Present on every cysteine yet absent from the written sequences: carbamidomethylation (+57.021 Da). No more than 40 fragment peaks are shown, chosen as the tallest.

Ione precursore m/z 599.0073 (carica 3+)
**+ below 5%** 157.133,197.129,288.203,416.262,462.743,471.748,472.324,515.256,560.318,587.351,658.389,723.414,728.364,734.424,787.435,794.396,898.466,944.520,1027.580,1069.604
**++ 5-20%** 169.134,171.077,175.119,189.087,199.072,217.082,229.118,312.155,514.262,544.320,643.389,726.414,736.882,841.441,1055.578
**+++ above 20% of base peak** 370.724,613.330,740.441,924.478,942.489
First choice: REDLVIDTLPVQQLR
Chance of being right: 99%
PTMs: none; Formula: C78H135N23O25; Calculated monoisotopic mass: 1793.9999 Da; Precursor mass error: +0.1 ppm; Explained intensity: 86%; Cleavages seen: 11 of 14
Interpreted peaks:
169.134	int PV-CO
175.119	y(1)
189.087	int DT-CO
197.129	int PV
199.072	int DT-H2O
217.082	int DT
229.118	int DL
288.203	y(2)
370.724	y(6) 2+
416.262	y(3)
462.743	b(8)-H2O 2+
471.748	b(8) 2+
514.262	b(4)
544.320	y(4)
613.330	b(5)
643.389	y(5)
723.414	y(6)-NH3
726.414	b(6)
740.441	y(6)
841.441	b(7)
924.478	b(8)-H2O
942.489	b(8)
1027.580	a(9)
1055.578	b(9)
1069.604	y(9)

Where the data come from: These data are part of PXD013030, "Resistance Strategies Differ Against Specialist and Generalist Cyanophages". Recorded for this sample: organism: Synechococcus; treatment: cyanophage infection. The protease here was trypsin. MS/MS on Q Exactive, fragmentation by HCD.